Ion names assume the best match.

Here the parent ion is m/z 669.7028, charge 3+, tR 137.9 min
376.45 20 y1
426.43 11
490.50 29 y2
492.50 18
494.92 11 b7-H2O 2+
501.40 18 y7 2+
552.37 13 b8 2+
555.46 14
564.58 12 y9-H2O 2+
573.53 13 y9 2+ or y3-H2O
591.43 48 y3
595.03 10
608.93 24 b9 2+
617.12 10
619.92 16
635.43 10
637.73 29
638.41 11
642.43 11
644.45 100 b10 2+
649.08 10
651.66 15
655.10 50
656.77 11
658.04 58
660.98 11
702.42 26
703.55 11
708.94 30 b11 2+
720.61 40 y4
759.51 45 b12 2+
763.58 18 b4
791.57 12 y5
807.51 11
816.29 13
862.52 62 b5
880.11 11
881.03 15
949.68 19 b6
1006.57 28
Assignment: [+229.1629]-WEAFVSGPLAETNK[+229.1629] (0.99)
PTMs: a TMT 6/10/11-plex tag on the N-terminus and a TMT 6/10/11-plex tag on K14
Molecular formula: C87[13C]8H145N19[15N]2O26
Monoisotopic mass: 2006.0879 Da
Explained intensity: 56%
Backbone bonds with an ion: 10 of 13
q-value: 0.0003
Protein's organism: Mus musculus

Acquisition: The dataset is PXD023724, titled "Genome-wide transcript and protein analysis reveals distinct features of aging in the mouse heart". Sample organism: Mus musculus. Cross-sectional aging study of hearts from genetically diverse Diversity Outbred mice at 6, 12 and 18 months of age, combining transcriptome and TMT proteome data to find age-related changes and genetic loci modulating them. Ten mice of mixed age and sex were labelled per TMT 10-plex batch, and each batch was fractionated. Recorded for this sample: strain: Diversity Outbred; material: heart; mixed in run: 10 mice of ages 6, 12 and 18 months, both sexes. Protein cleavage by trypsin. Acquisition: CID on Orbitrap Fusion. Low-resolution MS/MS; allow 0.5 m/z on fragment masses.